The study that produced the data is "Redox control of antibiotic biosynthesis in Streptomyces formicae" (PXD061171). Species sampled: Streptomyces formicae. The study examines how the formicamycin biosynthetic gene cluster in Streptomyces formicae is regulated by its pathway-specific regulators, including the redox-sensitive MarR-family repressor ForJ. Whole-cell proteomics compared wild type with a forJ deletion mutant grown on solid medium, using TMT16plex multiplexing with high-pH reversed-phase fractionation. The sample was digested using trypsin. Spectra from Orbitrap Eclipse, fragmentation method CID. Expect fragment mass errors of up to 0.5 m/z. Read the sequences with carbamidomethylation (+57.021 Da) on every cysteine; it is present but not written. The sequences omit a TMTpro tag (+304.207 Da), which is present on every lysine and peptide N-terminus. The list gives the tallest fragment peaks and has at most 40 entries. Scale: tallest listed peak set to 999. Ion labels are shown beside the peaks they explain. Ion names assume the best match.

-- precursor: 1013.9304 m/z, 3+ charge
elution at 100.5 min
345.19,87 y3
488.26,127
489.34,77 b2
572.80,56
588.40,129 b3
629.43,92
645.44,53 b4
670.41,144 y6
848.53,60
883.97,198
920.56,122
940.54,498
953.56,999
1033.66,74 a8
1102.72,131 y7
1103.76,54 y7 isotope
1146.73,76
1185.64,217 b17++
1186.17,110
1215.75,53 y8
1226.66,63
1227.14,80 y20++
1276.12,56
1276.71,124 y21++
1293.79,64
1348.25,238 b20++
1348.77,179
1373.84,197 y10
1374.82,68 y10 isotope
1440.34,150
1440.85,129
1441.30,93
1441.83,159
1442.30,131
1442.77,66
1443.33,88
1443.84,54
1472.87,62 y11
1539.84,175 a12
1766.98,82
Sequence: AIVGPTAFTLYEVGTIKPLDGLR, probability 90%
Modifications: only the fixed ones
Elemental formula: C129[13C]14H233N29[15N]4O38
Calculated monoisotopic mass: 3038.7665 Da
Explained intensity: 35%
Organism: Streptomyces formicae